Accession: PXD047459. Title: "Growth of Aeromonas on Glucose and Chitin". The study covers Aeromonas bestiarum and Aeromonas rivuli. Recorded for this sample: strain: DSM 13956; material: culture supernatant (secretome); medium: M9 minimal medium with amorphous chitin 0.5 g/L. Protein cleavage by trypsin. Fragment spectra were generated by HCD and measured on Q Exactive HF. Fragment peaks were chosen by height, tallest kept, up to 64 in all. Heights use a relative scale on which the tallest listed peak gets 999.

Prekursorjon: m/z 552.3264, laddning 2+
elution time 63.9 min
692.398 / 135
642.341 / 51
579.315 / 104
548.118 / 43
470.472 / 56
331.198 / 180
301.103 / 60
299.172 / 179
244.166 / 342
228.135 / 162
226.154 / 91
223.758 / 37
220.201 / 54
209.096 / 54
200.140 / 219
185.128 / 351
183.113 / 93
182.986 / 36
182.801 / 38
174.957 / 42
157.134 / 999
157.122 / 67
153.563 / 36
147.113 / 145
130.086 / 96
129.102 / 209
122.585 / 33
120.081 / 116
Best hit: ALNILTFSPK (low, 50%); ALNLLTFSPK (low, 50%)
The sequence fits with Ile and with Leu.
Explained peaks, taking the likeliest candidate:
y1+: 147.113
y2+: 244.166
y3+: 331.198
y5+: 579.315
y6+: 692.398
b2+: 185.128
b3+: 299.172
y1-H2O+: 129.102
y1-NH3+: 130.086
y2-H2O+: 226.154
a2+: 157.134
internal-LN-CO: 200.140
internal-LN: 228.135
imm(F): 120.081